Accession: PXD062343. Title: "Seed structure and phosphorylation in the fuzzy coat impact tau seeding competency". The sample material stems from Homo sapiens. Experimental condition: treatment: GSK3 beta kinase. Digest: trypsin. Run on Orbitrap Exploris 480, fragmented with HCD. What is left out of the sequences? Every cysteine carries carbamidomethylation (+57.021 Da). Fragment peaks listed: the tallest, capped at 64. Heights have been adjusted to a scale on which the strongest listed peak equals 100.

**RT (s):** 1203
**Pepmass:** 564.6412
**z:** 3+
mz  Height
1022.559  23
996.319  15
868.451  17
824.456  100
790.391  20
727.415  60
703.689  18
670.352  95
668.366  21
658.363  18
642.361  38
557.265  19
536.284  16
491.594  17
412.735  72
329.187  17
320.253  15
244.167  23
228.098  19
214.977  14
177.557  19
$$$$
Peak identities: y2 at 244.167; y6 at 727.415; y7 at 824.456; y7^2+ at 412.735; y9 at 1022.559; b5 at 557.265; b6 at 670.352; b8 at 868.451; a6 at 642.361
Proposed sequence: [Formyl]-SRTPSLPTPPTREPK
Est. probability: 25%
Close rivals: S[Formyl]RTPSLPTPPTREPK [5%]; SRTPS[Formyl]LPTPPTREPK [5%]
Observed mass: 1690.902 Da